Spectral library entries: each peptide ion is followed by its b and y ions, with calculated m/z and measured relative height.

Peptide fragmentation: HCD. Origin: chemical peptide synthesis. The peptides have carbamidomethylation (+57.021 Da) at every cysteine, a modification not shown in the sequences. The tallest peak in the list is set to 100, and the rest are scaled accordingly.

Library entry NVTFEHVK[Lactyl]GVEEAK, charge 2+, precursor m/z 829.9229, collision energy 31
147.113|88.62 [y1];214.119|74.90 [b2];218.150|100.00 [y2];315.166|30.96 [b3];347.193|17.91 [y3];414.206|11.06 [b7(2+)]
462.235|1.18 [b4];476.235|18.27 [y4];514.264|8.48 [b8(2+)];534.788|38.50 [y9(2+)];542.775|6.46 [b9(2+)];592.309|2.78 [b10(2+)]
599.309|5.47 [y10(2+)];632.325|40.26 [y6];672.843|31.98 [y11(2+)];721.352|10.08 [b12(2+)];723.367|95.75 [y12(2+)];728.336|54.93 [b6]
772.901|5.91 [y13(2+)];827.405|24.33 [b7];832.441|35.60 [y7];931.509|39.60 [y8];1027.521|31.23 [b8];1068.568|29.52 [y9]
1084.542|18.18 [b9];1183.611|12.38 [b10];1197.611|34.18 [y10];1312.653|7.06 [b11];1344.679|28.20 [y11];1441.696|8.83 [b12]
1445.727|46.85 [y12];1512.733|2.50 [b13]

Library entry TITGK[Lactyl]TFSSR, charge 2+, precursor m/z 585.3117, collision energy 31
175.119|20.91 [y1];215.139|44.31 [b2];262.151|3.84 [y2];316.187|7.79 [b3];349.183|8.26 [y3];399.211|3.17 [y6(2+)]
427.722|2.81 [y7(2+)];478.246|11.11 [y8(2+)];496.251|18.79 [y4];498.256|3.27 [b9(2+)];573.324|1.74 [b5];597.299|33.20 [y5]
674.372|0.24 [b6];797.415|8.06 [y6];854.437|36.04 [y7];908.472|0.10 [b8];955.484|100.00 [y8];1068.568|0.43 [y9]

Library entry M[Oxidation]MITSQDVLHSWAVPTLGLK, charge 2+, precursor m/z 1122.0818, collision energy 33
147.113|15.31 [y1];260.197|7.04 [y2];279.083|40.43 [b2];317.218|29.05 [y3];392.167|21.90 [b3];430.302|16.60 [y4]
493.215|8.51 [b4];531.350|6.02 [y5];580.247|1.76 [b5];628.403|100.00 [y6];727.471|11.03 [y7];758.850|2.47 [b13(2+)]
798.508|11.38 [y8];823.332|5.61 [b7];875.978|3.98 [y16(2+)];922.401|3.12 [b8];926.502|2.72 [y17(2+)];983.044|3.17 [y18(2+)]
984.588|9.31 [y9];1035.485|1.90 [b9];1071.620|21.62 [y10];1172.544|2.53 [b10];1208.679|17.55 [y11];1259.576|2.62 [b11]
1321.763|12.65 [y12];1420.831|3.41 [y13];1445.655|2.63 [b12];1516.692|6.09 [b13];1535.858|4.94 [y14];1615.761|9.48 [b14]
1750.949|4.89 [y16];1851.996|2.65 [y17]

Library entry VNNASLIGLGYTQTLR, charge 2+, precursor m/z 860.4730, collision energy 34
175.119|12.84 [y1];214.119|14.18 [b2];288.203|2.42 [y2];328.162|11.91 [b3];389.251|2.65 [y3];399.199|5.95 [b4]
486.231|2.71 [b5];517.309|3.16 [y4];599.315|2.90 [b6];618.357|5.79 [y5];712.399|1.27 [b7];781.420|6.23 [y6]
838.442|36.67 [y7];951.526|15.25 [y8];1008.547|100.00 [y9];1121.631|50.49 [y10];1234.715|20.85 [y11];1321.747|29.15 [y12]
1392.785|6.38 [y13];1506.828|3.58 [y14]

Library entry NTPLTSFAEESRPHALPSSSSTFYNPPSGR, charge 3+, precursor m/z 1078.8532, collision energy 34
175.119|100.00 [y1];216.098|43.09 [b2];513.278|54.25 [y5];1073.027|34.16 [y20(2+)];1202.070|34.03 [y22(2+)];1237.588|54.64 [y23(2+)]
1311.123|36.67 [y24(2+)];1354.639|82.08 [y25(2+)];1405.162|52.29 [y26(2+)];1483.681|75.10 [y14];1510.231|52.44 [y28(2+)]

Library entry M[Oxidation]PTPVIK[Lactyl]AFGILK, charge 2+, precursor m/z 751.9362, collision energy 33
147.113|14.69 [y1];245.095|89.65 [b2];260.197|17.55 [y2];346.143|22.23 [b3];373.281|3.98 [y3];428.236|2.73 [b7(2+)]
430.302|12.82 [y4];463.754|2.00 [b8(2+)];481.308|3.05 [y8(2+)];542.264|3.35 [b5];577.371|17.04 [y5];579.368|21.25 [y10(2+)]
629.892|3.81 [y11(2+)];648.408|28.00 [y6];655.348|3.22 [b6];848.524|34.23 [y7];855.464|2.33 [b7];926.502|3.92 [b8]
961.608|36.84 [y8];1060.677|14.04 [y9];1073.570|1.13 [b9];1130.591|4.96 [b10];1157.729|100.00 [y10];1243.676|1.08 [b11]
1258.777|13.45 [y11];1355.830|5.86 [y12]

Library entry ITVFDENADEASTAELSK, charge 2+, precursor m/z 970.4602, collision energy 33
147.113|28.64 [y1];215.139|100.00 [b2];234.145|66.65 [y2];314.207|17.18 [b3];347.229|71.44 [y3];476.271|56.49 [y4]
547.309|40.41 [y5];576.303|13.34 [b5];648.356|43.26 [y6];735.388|82.57 [y7];806.425|71.63 [y8];863.394|8.42 [y16(2+)]
935.468|48.17 [y9];1050.495|94.82 [y10];1121.532|86.87 [y11];1235.575|73.19 [y12];1364.618|51.46 [y13];1479.645|77.15 [y14]
1626.713|61.57 [y15]

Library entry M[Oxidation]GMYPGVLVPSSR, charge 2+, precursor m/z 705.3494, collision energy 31
175.119|18.16 [y1];205.064|5.56 [b2];336.105|62.55 [b3];349.183|7.01 [y3];446.236|54.49 [y4];456.269|11.68 [y9(2+)]
499.168|5.24 [b4];537.801|4.36 [y10(2+)];545.304|17.04 [y5];596.221|1.84 [b5];653.242|1.59 [b6];658.388|34.69 [y6]
752.311|2.26 [b7];757.457|2.30 [y7];814.478|18.36 [y8];865.395|1.91 [b8];911.531|100.00 [y9];964.463|0.18 [b9]
1061.516|0.88 [b10];1074.594|6.17 [y10]

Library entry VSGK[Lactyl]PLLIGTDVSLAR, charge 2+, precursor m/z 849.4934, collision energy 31
175.119|19.97 [y1];187.108|24.76 [b2];244.129|6.42 [b3];359.240|0.29 [y3];444.245|25.56 [b4];446.272|2.59 [y4]
541.298|0.50 [b5];545.341|19.04 [y5];577.327|0.20 [b11(2+)];579.348|0.58 [y11(2+)];627.874|6.70 [y12(2+)];654.382|1.80 [b6]
660.367|3.22 [y6];761.415|5.94 [y7];767.466|4.24 [b7];818.437|48.41 [y8];880.550|0.40 [b8];931.521|34.03 [y9]
1044.605|24.32 [y10];1157.689|8.59 [y11];1254.742|100.00 [y12];1511.879|0.39 [y14]

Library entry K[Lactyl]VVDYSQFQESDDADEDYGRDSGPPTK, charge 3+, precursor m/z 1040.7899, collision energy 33
147.113|20.12 [y1];300.192|100.00 [b2];345.213|14.00 [y3];399.260|40.23 [b3];442.266|52.05 [y4];499.287|13.57 [y5]
514.287|45.21 [b4];539.270|12.26 [y10(2+)];586.320|54.00 [y6];661.305|14.48 [y12(2+)];811.850|21.67 [y15(2+)];912.880|16.63 [y17(2+)]
914.469|20.58 [y9];977.401|22.81 [y18(2+)];1077.532|68.21 [y10];1114.964|46.12 [y20(2+)];1321.602|27.91 [y12];1361.555|19.36 [y24(2+)]
1507.666|30.08 [y14];1622.693|20.78 [y15]

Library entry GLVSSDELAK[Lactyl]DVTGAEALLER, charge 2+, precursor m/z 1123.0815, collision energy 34
171.113|19.10 [b2];175.119|38.89 [y1];270.181|14.50 [b3];304.162|10.82 [y2];357.213|9.14 [b4];417.246|21.77 [y3]
530.330|13.57 [y4];601.367|26.68 [y5];688.315|8.29 [b7];730.409|18.90 [y6];801.446|9.95 [y7];858.468|43.65 [y8]
872.436|4.77 [b9];959.516|74.46 [y9];988.495|6.62 [y18(2+)];1058.584|48.07 [y10];1173.611|100.00 [y11];1373.727|81.10 [y12]
1444.764|86.13 [y13];1557.848|32.01 [y14];1686.891|9.39 [y15];1801.918|6.86 [y16];1888.950|6.45 [y17];1975.982|3.99 [y18]

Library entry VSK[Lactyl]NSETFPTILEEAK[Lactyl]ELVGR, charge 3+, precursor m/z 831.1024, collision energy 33
175.119|20.02 [y1];187.108|3.99 [b2];232.140|100.00 [y2];331.209|49.27 [y3];387.224|6.62 [b3];387.229|6.62 [y6(2+)]
444.293|30.18 [y4];501.267|8.37 [b4];573.336|50.98 [y5];588.299|3.65 [b5];717.341|5.15 [b6];773.452|57.47 [y6]
818.389|10.74 [b7];844.489|54.00 [y7];965.457|32.84 [b8];973.531|67.19 [y8];1102.574|96.92 [y9];1163.558|6.23 [b10]
1215.658|69.04 [y10];1276.642|5.88 [b11];1328.742|14.11 [y11];1429.790|7.86 [y12];1526.842|13.71 [y13];1718.848|3.47 [b15]

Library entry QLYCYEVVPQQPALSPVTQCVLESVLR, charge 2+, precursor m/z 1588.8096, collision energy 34
175.119|53.12 [y1];242.150|43.21 [b2];288.203|26.39 [y2];387.271|12.95 [y3];405.213|100.00 [b3];474.303|67.33 [y4]
565.244|32.84 [b4];603.346|23.43 [y5];716.430|26.88 [y6];728.307|14.70 [b5];857.350|63.04 [b6];956.418|54.49 [b7]
975.529|28.22 [y8];1055.487|27.51 [b8];1103.588|16.00 [y9];1204.635|33.59 [y10];1400.757|97.36 [y12];1487.789|76.71 [y13]
1600.873|18.92 [y14];1768.963|81.49 [y16]

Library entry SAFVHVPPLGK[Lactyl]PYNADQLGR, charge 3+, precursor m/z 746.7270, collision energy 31
159.076|20.04 [b2];175.119|46.34 [y1];232.140|56.98 [y2];306.145|1.95 [b3];345.224|1.52 [y3];369.700|7.11 [b7(2+)]
387.199|30.49 [y7(2+)];473.283|4.05 [y4];517.257|10.04 [y9(2+)];641.341|97.80 [b6];659.347|25.07 [y6];702.367|4.68 [y12(2+)]
733.396|93.95 [b13(2+)];738.393|46.24 [b7];773.390|48.61 [y7];835.446|3.42 [b8];883.449|8.11 [b16(2+)];936.453|19.69 [y8]
948.530|1.50 [b9];1033.506|100.00 [y9];1205.668|39.16 [b11];1290.644|14.84 [y11]